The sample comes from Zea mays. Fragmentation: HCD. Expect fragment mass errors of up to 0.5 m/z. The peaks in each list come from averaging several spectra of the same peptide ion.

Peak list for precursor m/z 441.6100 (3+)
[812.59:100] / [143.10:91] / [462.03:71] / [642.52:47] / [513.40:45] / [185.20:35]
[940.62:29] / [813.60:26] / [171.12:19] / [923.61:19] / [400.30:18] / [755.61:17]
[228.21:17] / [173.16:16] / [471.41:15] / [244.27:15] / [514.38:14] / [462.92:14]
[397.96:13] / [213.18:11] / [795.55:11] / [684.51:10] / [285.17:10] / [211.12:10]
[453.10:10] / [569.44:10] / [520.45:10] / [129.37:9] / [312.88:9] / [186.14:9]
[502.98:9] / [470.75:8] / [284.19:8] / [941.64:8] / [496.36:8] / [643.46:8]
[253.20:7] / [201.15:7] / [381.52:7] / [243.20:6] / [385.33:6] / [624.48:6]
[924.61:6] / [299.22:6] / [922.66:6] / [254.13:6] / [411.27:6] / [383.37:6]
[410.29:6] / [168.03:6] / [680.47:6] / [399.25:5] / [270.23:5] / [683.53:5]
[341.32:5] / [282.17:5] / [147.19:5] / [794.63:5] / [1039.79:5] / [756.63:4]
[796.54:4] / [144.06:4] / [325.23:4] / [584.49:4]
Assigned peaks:
- 147.19: y1+
- 244.27: y2+
- 400.30: y3+
- 513.40: y4+
- 642.52: y5+
- 755.61: y6+
- 812.59: y7+
- 940.62: y8+
- 470.75: y8++
- 1039.79: y9+
- 520.45: y9++
- 171.12: b2+
- 284.19: b3+
- 383.37: b4+
- 285.17: b6++
- 923.61: b9+
- 496.36: y4-NH3+
- 795.55: y7-NH3+
- 397.96: y7-H2O++
- 143.10: a2+
- 462.03: y8-H2O++ or b9++
- 514.38: y4+ isotope
- 643.46: y5+ isotope
- 756.63: y6+ isotope
- 796.54: y7-NH3+ isotope
- 813.60: y7+ isotope
- 924.61: b9+ isotope
- 941.64: y8+ isotope
Best hit: GLIVQGLEIRPK
Estimated probability: 99%
Modified residues: none
Order not shown by the fragments: G1-L2